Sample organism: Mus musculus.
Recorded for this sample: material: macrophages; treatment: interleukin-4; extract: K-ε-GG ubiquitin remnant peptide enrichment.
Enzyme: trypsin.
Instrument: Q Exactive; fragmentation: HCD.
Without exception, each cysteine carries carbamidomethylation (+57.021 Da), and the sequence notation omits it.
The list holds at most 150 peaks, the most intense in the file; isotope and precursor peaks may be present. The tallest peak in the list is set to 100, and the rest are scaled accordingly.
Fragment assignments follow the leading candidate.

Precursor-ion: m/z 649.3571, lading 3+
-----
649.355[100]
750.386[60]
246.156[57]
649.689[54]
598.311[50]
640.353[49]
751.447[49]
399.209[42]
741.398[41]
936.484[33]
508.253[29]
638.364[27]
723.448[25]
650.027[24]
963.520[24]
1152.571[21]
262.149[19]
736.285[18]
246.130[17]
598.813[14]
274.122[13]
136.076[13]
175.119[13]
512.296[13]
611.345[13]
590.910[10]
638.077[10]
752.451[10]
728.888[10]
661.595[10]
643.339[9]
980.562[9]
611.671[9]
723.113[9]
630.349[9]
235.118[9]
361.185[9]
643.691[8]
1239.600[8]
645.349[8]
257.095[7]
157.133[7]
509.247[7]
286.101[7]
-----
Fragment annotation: 175.12 [y1], 262.15 [y2], 399.21 [y3], 512.30 [y4], 640.35 [y5], 741.40 [y6], 598.31 [y9++], 638.36 [b6], 751.45 [b7], 963.52 [b9], 645.35 [b11-NH3++], 723.45 [a7], 643.69 [prec-NH3+++], 649.36 [prec+++], 598.81 [y9++ isotope], 649.69 [prec+++ isotope], 650.03 [prec+++ 2nd isotope], 752.45 [b7 isotope]
Top candidate: LPRPSSLPDK[GG]TQLHSR (0.99)
Elemental formula: C83H140N28O26; Calculated monoisotopic mass: 1945.0494 Da; Bonds covered: 9 of 15; Source protein: Fermitin family homolog 3 (Fermt3, Q8K1B8); Organism: Mus musculus; Observed mass: 1945.049 Da; Order not fixed by the main ion series: L1-S6, P8-D9